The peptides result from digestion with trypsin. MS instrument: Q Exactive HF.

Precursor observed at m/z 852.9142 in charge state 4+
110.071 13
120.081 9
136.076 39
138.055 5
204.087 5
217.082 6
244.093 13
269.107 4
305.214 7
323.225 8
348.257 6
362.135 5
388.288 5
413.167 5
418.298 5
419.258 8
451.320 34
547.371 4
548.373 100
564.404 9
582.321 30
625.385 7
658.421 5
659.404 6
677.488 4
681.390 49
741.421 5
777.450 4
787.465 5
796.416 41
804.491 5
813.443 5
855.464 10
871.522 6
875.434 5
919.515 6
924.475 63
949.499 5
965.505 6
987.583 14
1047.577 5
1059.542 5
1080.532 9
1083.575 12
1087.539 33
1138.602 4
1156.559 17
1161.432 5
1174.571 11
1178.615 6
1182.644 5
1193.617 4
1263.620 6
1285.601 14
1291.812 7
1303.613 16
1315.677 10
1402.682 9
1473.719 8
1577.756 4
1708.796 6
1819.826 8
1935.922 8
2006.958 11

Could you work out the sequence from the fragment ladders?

The precursor m/z of 852.9142 at charge 4+ translates to a neutral mass of 3407.628 Da.

y ions, from the C-terminus, starting at water plus a proton (19.018):
y1 451.320: +432.302 = K(+304.21)
y2 548.373: +97.053 = P
y4 804.491: +256.118 = a gap consistent with Q + Q
y5 919.515: +115.024 = D
y6 1047.577: +128.062 = Q
y7 1178.615: +131.038 = M
y8 1315.677: +137.062 = H
y10 1577.756: +262.079 = perhaps D + F, or D + M(+15.99), or M + M (order unknown)
y11 1708.796: +131.040 = M
y13 1935.922: +227.126 = perhaps A + R, or L/I + N, or Q + V (order unknown)
y14 2006.958: +71.036 = A
Gap between the last y ion and the whole peptide (MH+): 1401.68 = a gap, not read here

The b ions, taken from the N-terminus, build up from a proton (1.007):
b1 419.258: +418.251 = N with the terminal +304.21
b2 582.321: +163.063 = Y
b3 681.390: +99.069 = V
b4 796.416: +115.026 = D
b5 924.475: +128.059 = Q
b6 1087.539: +163.064 = Y
b7 1174.571: +87.032 = S
b8 1303.613: +129.042 = E
b9 1402.682: +99.069 = V
b10 1473.719: +71.037 = A

Reading, N- to C-terminus: (tmtpro)-NYVDQYSEVA[227.126 Da]M[262.079 Da]HMQD[256.118 Da]PK(tmtpro) (unresolved stretches are given as masses).

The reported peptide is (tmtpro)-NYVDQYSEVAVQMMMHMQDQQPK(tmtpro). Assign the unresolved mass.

227.126: VQ, 227.127 by calculation
262.079: MM, 262.081 by calculation
256.118: QQ, 256.117 by calculation
The peptide's calculated mass is 3407.627 Da.

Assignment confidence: 0.99
Peak labels: 451.32 y(1), 548.37 y(2), 804.49 y(4), 919.52 y(5), 1047.58 y(6), 1178.62 y(7), 1315.68 y(8), 1577.76 y(10), 1708.80 y(11), 1935.92 y(13), 2006.96 y(14), 419.26 b(1), 582.32 b(2), 681.39 b(3), 796.42 b(4), 924.48 b(5), 1087.54 b(6), 1174.57 b(7), 1303.61 b(8), 1402.68 b(9), 1473.72 b(10), 658.42 y(3)-H2O, 659.40 y(3)-NH3, 787.47 y(4)-NH3, 1819.83 y(12)-NH3, 1156.56 b(7)-H2O, 1285.60 b(8)-H2O, 1059.54 a(6), 217.08 SE internal, 244.09 DQ internal, 269.11 MH internal, 110.07 immonium H, 136.08 immonium Y, 305.21 tag ion